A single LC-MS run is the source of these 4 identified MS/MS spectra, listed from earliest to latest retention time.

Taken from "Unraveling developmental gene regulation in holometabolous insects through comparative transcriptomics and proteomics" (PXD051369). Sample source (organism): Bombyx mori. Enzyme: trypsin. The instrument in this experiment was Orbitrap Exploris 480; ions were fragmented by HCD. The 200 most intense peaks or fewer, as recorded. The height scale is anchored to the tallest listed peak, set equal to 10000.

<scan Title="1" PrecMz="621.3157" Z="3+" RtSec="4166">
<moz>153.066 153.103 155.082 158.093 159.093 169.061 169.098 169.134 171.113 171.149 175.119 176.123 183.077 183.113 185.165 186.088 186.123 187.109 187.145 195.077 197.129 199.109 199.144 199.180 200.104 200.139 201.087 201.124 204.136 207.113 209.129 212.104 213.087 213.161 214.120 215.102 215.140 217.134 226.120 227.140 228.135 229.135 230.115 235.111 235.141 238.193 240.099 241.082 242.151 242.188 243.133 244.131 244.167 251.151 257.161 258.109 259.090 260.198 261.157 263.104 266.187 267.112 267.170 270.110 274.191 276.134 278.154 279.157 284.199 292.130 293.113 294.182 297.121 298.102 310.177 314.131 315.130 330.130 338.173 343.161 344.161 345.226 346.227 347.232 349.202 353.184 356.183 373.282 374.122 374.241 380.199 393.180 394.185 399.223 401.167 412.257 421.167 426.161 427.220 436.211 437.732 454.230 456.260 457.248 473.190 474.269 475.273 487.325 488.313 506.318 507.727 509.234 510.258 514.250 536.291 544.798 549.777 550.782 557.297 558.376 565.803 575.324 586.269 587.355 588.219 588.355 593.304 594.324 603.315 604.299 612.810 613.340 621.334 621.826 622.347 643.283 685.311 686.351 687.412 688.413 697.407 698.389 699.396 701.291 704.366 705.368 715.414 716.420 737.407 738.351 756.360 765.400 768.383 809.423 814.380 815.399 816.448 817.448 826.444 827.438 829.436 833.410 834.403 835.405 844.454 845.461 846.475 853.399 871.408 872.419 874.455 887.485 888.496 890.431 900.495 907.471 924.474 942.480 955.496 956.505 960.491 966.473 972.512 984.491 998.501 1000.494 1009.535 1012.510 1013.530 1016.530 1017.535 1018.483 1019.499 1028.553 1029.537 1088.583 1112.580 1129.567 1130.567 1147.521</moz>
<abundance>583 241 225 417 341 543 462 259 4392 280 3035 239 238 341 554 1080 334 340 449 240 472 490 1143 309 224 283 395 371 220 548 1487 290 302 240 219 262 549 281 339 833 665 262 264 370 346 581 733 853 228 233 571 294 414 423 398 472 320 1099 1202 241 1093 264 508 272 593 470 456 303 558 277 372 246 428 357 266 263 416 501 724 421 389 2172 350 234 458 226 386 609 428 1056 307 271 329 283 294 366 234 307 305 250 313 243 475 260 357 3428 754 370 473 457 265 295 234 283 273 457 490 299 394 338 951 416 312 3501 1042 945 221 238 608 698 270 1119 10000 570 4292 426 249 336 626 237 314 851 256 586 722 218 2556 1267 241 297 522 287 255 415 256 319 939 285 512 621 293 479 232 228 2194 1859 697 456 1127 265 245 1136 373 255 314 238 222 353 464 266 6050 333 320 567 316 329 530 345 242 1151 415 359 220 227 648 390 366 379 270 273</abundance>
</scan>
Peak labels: 175.119 = y1 | 274.191 = y2 | 345.226 = y3 | 474.269 = y4 | 587.355 = y5 | 294.182 = y5++ | 715.414 = y6 | 844.454 = y7 | 972.512 = y8 | 1029.537 = y9 | 284.199 = b2 | 171.113 = b3++ | 412.257 = b4 | 575.324 = b5 | 704.366 = b6 | 833.410 = b7 | 890.431 = b8 | 1018.483 = b9 | 1147.521 = b10 | 158.093 = y1-NH3 | 257.161 = y2-NH3 | 456.260 = y4-H2O | 457.248 = y4-NH3 | 697.407 = y6-H2O | 698.389 = y6-NH3 | 349.202 = y6-H2O++ | 826.444 = y7-H2O | 827.438 = y7-NH3 | 955.496 = y8-NH3 | 1012.510 = y9-NH3 | 266.187 = b2-H2O | 267.170 = b2-NH3 | 686.351 = b6-H2O | 815.399 = b7-H2O | 292.130 = internal GAY | 297.121 = internal EGQ-H2O | 315.130 = internal EGQ | 176.123 = y1 iso1 | 346.227 = y3 iso1 | 475.273 = y4 iso1 | 588.355 = y5 iso1 | 699.396 = y6-NH3 iso1 | 705.368 = b6 iso1 | 716.420 = y6 iso1 | 845.461 = y7 iso1 | 956.505 = y8-NH3 iso1
Best match: [+42.0106]-LKGAYEEGQEQLEAVR
Assignment confidence: fairly high, 85%
Other candidates: anything else, very low, 15%
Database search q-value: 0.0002 | Residues the ladder does not order: L1-K2

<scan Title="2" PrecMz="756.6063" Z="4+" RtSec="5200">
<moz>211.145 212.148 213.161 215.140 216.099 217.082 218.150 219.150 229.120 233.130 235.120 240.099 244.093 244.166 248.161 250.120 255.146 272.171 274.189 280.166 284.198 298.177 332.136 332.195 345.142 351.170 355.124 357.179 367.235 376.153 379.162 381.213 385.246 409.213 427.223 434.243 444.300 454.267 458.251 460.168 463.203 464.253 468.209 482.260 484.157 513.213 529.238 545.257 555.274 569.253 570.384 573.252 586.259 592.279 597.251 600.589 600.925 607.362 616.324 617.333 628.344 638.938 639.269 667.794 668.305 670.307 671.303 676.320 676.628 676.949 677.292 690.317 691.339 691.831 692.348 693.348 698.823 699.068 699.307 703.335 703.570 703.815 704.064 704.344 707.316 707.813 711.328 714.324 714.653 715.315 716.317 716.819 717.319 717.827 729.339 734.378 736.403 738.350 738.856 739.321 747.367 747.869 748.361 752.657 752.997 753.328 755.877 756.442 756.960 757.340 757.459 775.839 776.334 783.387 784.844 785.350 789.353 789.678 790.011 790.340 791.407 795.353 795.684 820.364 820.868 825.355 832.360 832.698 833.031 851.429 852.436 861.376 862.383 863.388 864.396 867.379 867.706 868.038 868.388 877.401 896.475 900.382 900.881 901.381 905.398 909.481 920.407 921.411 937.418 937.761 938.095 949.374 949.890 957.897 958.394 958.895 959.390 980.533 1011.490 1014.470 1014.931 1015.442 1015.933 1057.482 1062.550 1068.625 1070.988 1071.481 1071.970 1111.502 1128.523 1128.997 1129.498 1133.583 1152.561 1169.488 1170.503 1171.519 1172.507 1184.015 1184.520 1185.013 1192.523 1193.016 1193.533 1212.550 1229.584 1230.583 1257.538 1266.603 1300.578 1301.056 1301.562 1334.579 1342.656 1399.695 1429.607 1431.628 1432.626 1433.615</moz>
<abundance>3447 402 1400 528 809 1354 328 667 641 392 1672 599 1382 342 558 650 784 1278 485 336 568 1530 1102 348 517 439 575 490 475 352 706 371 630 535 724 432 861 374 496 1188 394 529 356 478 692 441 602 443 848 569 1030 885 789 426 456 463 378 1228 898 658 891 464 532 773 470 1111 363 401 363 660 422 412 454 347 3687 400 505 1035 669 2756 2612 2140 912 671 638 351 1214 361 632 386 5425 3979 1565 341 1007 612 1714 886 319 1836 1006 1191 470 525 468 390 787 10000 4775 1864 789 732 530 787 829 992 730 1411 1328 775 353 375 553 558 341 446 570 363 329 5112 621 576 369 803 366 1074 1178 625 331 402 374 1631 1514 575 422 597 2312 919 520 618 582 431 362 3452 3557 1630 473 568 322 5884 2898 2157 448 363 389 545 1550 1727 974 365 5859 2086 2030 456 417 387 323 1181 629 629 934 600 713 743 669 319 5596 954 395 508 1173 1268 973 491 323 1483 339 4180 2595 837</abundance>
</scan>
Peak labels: 272.171 = y2 | 458.251 = y3 | 616.324 = y5 | 863.388 = y7 | 920.407 = y8 | 1057.482 = y9 | 529.238 = y9++ | 1171.519 = y11 | 586.259 = y11++ | 1334.579 = y12 | 667.794 = y12++ | 1431.628 = y13 | 716.317 = y13++ | 784.844 = y14++ | 820.364 = y15++ | 900.382 = y16++ | 600.589 = y16+++ | 957.897 = y17++ | 638.938 = y17+++ | 676.628 = y18+++ | 1070.988 = y19++ | 714.324 = y19+++ | 752.657 = y20+++ | 1192.523 = y21++ | 795.353 = y21+++ | 1300.578 = y23++ | 867.379 = y23+++ | 937.418 = y25+++ | 213.161 = b2 | 255.146 = y2-NH3 | 707.316 = y13-H2O++ | 775.839 = y14-H2O++ | 949.374 = y17-NH3++ | 1184.015 = y21-NH3++ | 280.166 = internal PLS-H2O | 298.177 = internal PLS | 345.142 = internal SEQ | 357.179 = internal QDL | 427.223 = internal PLSE | 460.168 = internal SEQD | 569.253 = internal PYGGHG | 670.307 = internal PLSEQD | 600.925 = y16+++ iso1 | 617.333 = y5 iso1 | 639.269 = y17+++ iso1 | 707.813 = y13-H2O++ iso1 | 714.653 = y19+++ iso1 | 716.819 = y13++ iso1 | 717.319 = y13++ iso2 | 752.997 = y20+++ iso1 | 753.328 = y20+++ iso2 | 776.334 = y14-H2O++ iso1 | 785.350 = y14++ iso1 | 795.684 = y21+++ iso1 | 820.868 = y15++ iso1 | 864.396 = y7 iso1 | 867.706 = y23+++ iso1 | 868.038 = y23+++ iso2 | 900.881 = y16++ iso1 | 901.381 = y16++ iso2 | 921.411 = y8 iso1 | 937.761 = y25+++ iso1 | 938.095 = y25+++ iso2 | 958.394 = y17++ iso1 | 958.895 = y17++ iso2 | 959.390 = y17++ iso3 | 1071.481 = y19++ iso1 | 1184.520 = y21-NH3++ iso1 | 1185.013 = y21-NH3++ iso2 | 1193.016 = y21++ iso1 | 1432.626 = y13 iso1
Best match: LVPLSEQDLIDC[+57.0215]AHPYGGHGC[+57.0215]SGTWPR via the M+1 peak
Assignment confidence: high, 99%
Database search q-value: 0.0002 | Residues the ladder does not order: L1-V2, P3-L4, S5-E6, C21-S22, G23-T24, P26-R27

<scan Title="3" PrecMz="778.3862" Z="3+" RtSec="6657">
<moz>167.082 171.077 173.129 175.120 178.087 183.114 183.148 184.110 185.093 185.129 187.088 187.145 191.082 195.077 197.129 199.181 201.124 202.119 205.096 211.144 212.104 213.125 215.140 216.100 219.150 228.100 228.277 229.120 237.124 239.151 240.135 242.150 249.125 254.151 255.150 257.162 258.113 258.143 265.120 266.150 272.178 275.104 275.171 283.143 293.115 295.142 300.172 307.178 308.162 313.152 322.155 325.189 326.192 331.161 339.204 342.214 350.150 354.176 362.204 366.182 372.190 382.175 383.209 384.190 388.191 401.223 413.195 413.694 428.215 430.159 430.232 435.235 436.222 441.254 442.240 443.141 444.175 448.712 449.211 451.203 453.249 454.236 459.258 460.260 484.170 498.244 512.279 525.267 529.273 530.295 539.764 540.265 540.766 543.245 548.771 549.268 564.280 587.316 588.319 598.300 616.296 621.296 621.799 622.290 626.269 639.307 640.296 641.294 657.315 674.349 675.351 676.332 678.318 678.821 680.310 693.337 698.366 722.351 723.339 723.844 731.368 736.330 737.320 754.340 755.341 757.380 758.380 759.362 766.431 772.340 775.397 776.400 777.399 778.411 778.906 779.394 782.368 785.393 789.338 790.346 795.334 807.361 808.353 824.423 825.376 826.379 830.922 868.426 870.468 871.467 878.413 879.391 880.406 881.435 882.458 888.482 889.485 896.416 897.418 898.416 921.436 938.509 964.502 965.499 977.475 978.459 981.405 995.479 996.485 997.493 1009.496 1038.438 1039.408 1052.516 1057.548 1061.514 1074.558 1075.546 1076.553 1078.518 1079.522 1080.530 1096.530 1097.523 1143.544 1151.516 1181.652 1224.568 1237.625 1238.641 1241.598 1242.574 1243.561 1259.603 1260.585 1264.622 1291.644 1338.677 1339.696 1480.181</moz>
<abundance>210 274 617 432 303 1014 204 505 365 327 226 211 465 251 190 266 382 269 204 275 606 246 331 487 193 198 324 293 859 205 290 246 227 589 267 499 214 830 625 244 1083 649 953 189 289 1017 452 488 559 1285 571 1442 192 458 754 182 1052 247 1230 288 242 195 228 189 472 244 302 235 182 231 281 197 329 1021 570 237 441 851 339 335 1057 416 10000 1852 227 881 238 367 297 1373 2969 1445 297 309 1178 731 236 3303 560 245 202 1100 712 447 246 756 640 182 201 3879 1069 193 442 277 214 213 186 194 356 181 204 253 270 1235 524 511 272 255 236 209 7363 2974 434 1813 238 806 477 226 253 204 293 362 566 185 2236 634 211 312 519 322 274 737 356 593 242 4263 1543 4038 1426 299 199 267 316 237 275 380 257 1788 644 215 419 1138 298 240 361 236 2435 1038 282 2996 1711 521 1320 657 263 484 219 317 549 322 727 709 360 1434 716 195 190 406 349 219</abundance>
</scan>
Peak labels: 275.171 = y2 | 362.204 = y3 | 459.258 = y4 | 530.295 = y5 | 587.316 = y6 | 674.349 = y7 | 775.397 = y8 | 888.482 = y9 | 1074.558 = y10 | 1237.625 = y11 | 1338.677 = y12 | 212.104 = b2 | 325.189 = b3 | 453.249 = b4 | 639.307 = b6 | 754.340 = b7 | 825.376 = b8 | 896.416 = b9 | 995.479 = b10 | 1096.530 = b11 | 1259.603 = b12 | 257.162 = y2-H2O | 258.143 = y2-NH3 | 757.380 = y8-H2O | 870.468 = y9-H2O | 529.273 = y10-NH3++ | 1052.516 = y20-H2O++ | 195.077 = b2-NH3 | 307.178 = b3-H2O | 308.162 = b3-NH3 | 435.235 = b4-H2O | 436.222 = b4-NH3 | 621.296 = b6-H2O | 622.290 = b6-NH3 | 736.330 = b7-H2O | 737.320 = b7-NH3 | 807.361 = b8-H2O | 808.353 = b8-NH3 | 879.391 = b9-NH3 | 977.475 = b10-H2O | 978.459 = b10-NH3 | 1078.518 = b11-H2O | 1242.574 = b12-NH3 | 184.110 = a2 | 167.082 = internal PS-H2O | 173.129 = internal VT-CO | 183.114 = internal VT-H2O | 185.093 = internal PS | 187.145 = internal LT-CO | 197.129 = internal LT-H2O | 201.124 = internal VT | 211.144 = internal PL | 215.140 = internal LT | 216.100 = internal SQ | 237.124 = internal TY-CO | 242.150 = internal LQ | 265.120 = internal TY | 272.178 = internal WL-CO | 295.142 = internal PSQ-H2O | 300.172 = internal WL | 313.152 = internal PSQ | 322.155 = internal YW-CO | 339.204 = internal PLQ | 350.150 = internal YW | 383.209 = internal WLT-H2O | 384.190 = internal APSQ | 401.223 = internal WLT | 428.215 = internal LQN[+0.9840]A | 430.159 = internal QN[+0.9840]AD | 525.267 = internal PLQN[+0.9840]A | 564.280 = internal TYWL | 640.296 = internal PLQN[+0.9840]AD | 326.192 = b3 iso1 | 460.260 = y4 iso1 | 588.319 = y6 iso1 | 641.294 = internal PLQN[+0.9840]AD iso1 | 675.351 = y7 iso1 | 755.341 = b7 iso1 | 758.380 = y8-H2O iso1 | 776.400 = y8 iso1 | 777.399 = y8 iso2 | 826.379 = b8 iso1 | 871.467 = y9-H2O iso1 | 889.485 = y9 iso1 | 897.418 = b9 iso1 | 898.416 = b9 iso2 | 996.485 = b10 iso1 | 997.493 = b10 iso2 | 1079.522 = b11-H2O iso1 | 1080.530 = b11-H2O iso2
Best match: NPLQN[+0.9840]ADAAVTYWLTSGAPSQK
Assignment confidence: fairly high, 90%
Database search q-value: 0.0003 | Residues the ladder does not order: N1-P2, N5-A6, Q21-K22

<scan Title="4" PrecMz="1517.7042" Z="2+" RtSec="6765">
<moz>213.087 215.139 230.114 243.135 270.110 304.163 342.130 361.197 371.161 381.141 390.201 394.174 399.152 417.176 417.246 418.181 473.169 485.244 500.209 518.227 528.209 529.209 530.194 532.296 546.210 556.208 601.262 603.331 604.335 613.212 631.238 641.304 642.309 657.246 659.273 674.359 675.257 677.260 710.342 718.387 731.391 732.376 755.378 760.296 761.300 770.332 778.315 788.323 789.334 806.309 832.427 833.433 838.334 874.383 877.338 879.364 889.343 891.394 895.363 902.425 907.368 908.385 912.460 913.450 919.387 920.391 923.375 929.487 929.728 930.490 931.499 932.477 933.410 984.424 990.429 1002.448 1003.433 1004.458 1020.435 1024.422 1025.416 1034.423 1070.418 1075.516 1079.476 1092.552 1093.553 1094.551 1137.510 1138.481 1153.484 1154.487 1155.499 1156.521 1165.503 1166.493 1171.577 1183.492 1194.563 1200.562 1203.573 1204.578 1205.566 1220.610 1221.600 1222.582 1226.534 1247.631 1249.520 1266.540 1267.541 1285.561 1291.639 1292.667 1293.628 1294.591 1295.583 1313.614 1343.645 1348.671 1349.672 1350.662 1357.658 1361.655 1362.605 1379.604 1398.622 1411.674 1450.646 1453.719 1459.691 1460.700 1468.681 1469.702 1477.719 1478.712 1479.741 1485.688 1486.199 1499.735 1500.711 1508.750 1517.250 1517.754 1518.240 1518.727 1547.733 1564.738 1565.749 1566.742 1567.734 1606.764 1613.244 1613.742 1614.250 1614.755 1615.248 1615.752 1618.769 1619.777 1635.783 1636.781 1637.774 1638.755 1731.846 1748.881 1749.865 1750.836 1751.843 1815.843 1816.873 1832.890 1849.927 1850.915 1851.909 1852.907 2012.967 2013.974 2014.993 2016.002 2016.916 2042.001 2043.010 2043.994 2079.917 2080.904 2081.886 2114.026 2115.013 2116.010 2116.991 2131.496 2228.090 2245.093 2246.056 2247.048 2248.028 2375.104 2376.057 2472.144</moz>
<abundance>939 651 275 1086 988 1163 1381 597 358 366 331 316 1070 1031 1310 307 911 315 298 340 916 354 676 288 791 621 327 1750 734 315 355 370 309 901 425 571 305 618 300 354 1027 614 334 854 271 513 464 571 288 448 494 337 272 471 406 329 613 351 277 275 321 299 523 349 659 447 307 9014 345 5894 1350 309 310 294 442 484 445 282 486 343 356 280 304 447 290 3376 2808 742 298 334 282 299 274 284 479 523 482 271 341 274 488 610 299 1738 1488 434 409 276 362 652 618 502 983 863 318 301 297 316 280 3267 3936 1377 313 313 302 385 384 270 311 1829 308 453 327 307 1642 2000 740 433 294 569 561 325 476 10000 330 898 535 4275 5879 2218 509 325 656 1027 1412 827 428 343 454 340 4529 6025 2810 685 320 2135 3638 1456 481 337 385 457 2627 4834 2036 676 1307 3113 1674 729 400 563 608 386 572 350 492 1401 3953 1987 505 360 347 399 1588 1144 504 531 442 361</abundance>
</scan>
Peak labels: 304.163 = y2 | 417.246 = y3 | 603.331 = y4 | 674.359 = y5 | 731.391 = y6 | 832.427 = y7 | 929.487 = y8 | 1092.552 = y9 | 1220.610 = y10 | 1291.639 = y11 | 1348.671 = y12 | 1477.719 = y13 | 1564.738 = y14 | 1635.783 = y15 | 1748.881 = y16 | 1849.927 = y17 | 2012.967 = y18 | 2114.026 = y19 | 2245.093 = y20 | 243.135 = b2 | 390.201 = b3 | 919.387 = b8 | 1020.435 = b9 | 1183.492 = b10 | 1468.681 = b13 | 912.460 = y8-NH3 | 1075.516 = y9-NH3 | 1203.573 = y10-NH3 | 1459.691 = y13-H2O | 1460.700 = y13-NH3 | 1547.733 = y14-NH3 | 1618.769 = y15-NH3 | 1731.846 = y16-NH3 | 1832.890 = y17-NH3 | 2472.144 = y22-NH3 | 1313.614 = y24-NH3++ | 641.304 = b6-H2O | 770.332 = b7-H2O | 1165.503 = b10-H2O | 1266.540 = b11-H2O | 1379.604 = b12-H2O | 1450.646 = b13-H2O | 215.139 = a2 | 891.394 = a8 | 213.087 = internal PD | 230.114 = internal TGA | 270.110 = internal GPD | 342.130 = internal PDE | 399.152 = internal GPDE | 417.176 = internal FGPD | 473.169 = internal PDEM | 418.181 = internal FGPD iso1 | 604.335 = y4 iso1 | 642.309 = b6-H2O iso1 | 833.433 = y7 iso1 | 920.391 = b8 iso1 | 930.490 = y8 iso1 | 931.499 = y8 iso2 | 1093.553 = y9 iso1 | 1094.551 = y9 iso2 | 1204.578 = y10-NH3 iso1 | 1267.541 = b11-H2O iso1 | 1349.672 = y12 iso1 | 1478.712 = y13 iso1 | 1565.749 = y14 iso1 | 1566.742 = y14 iso2 | 1567.734 = y14 iso3 | 1619.777 = y15-NH3 iso1 | 1636.781 = y15 iso1 | 1637.774 = y15 iso2 | 1850.915 = y17 iso1 | 1851.909 = y17 iso2 | 1852.907 = y17 iso3 | 2013.974 = y18 iso1 | 2014.993 = y18 iso2 | 2016.002 = y18 iso3 | 2115.013 = y19 iso1 | 2116.010 = y19 iso2
Best match: IEFGPDEMTYTLASEGAQYPTGAWLER via the M+2 peak
Assignment confidence: high, 99%
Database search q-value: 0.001 | Residues the ladder does not order: I1-E2, G4-E7, E26-R27